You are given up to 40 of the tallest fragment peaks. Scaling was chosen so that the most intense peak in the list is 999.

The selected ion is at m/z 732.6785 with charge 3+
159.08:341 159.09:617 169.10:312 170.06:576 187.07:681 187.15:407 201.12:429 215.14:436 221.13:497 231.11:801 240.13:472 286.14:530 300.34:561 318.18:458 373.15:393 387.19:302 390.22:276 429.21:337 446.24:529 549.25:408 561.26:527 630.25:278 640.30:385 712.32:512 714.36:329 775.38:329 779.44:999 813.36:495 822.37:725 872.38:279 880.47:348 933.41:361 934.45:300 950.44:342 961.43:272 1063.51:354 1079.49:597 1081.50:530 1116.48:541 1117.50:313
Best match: QFNEELEKDIQNFDQNGK
Probability: 90%
Other contenders: none
PTMs: none
Formula: C94H142N26O35
Intensity explained: 28%
Bonds covered: 6 of 17
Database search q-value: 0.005
Species: Plasmodium falciparum
Observed mass: 2195.014 Da
Order not fixed by the main ion series: Q1-D9, N12-F13, N16-K18
Annotated peaks:
822.37  y7
1116.48  b9-NH3
446.24  y4
561.26  y5
318.18  y3
373.15  b3-NH3
933.41  y8-NH3
1063.51  y9
950.44  y8
429.21  y4-NH3
872.38  b7-H2O
630.25  b5-H2O

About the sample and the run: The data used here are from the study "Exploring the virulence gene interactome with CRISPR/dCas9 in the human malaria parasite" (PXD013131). The specimen is from Plasmodium falciparum 3D7. Experimental condition: strain: 3D7. The protein sample was treated with trypsin for digestion. Recorded with HCD fragmentation (instrument: Q Exactive HF-X).